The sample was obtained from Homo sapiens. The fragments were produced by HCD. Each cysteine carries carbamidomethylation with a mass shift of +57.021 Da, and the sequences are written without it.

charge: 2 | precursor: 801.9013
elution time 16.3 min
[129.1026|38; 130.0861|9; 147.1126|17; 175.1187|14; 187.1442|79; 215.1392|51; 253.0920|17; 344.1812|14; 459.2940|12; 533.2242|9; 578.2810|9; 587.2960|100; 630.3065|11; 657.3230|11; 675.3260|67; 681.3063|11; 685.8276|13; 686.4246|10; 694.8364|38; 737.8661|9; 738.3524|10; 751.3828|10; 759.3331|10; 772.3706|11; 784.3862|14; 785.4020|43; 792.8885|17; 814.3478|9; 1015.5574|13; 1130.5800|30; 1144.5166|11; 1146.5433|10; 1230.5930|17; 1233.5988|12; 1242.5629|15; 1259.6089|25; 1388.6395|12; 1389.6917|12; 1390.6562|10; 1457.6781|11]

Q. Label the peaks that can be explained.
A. 147.11: y1 | 459.29: y4 | 686.42: y6 | 1015.56: y9 | 1130.58: y10 | 1259.61: y11 | 630.31: y11^2 | 1388.64: y12 | 694.84: y12^2 | 751.38: y13^2 | 215.14: b2 | 344.18: b3 | 1144.52: b10 | 129.10: y1-H2O | 130.09: y1-NH3 | 685.83: y12-H2O^2 | 187.14: a2 | 792.89: p-H2O^2

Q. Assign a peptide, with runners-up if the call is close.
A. TLEEDVDDRAPSKK, probability 99%

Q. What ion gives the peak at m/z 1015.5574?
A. m/z: 1015.5574 | Ion: y9 | Description: the last 9 residues (VDDRAPSKK), charge 1+

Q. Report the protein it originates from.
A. Nucleolar GTP-binding protein 2 (GNL2, Q13823), residues 642 to 655.